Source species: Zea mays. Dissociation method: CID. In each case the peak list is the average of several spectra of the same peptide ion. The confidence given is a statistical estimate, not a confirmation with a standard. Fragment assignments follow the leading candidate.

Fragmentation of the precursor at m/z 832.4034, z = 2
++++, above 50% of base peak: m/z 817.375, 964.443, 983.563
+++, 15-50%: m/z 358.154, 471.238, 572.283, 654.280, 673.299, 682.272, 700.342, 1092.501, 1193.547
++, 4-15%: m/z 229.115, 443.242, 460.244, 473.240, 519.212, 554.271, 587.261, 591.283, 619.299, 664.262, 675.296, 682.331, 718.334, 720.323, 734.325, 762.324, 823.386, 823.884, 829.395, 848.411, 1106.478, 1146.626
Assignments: y4 460.24; y5 +M 591.28; y6 +E 720.32; y7 +P 817.38; y8 +F 964.44; y9 +Q 1092.50; y10 +T 1193.55; y12(2+) +EI 718.33; b2 +VE 229.12; b3 +E 358.15; b4 +I 471.24; b5 +T 572.28; b6 +Q 700.34; b5-H2O 554.27; b6-H2O 682.33; b7-H2O 829.40; a4 443.24; precursor-H2O(2+) 823.39; precursor-NH3(2+) 823.88
Putative peptide: VEEITQFPEMLDGR
Reliability: 0.99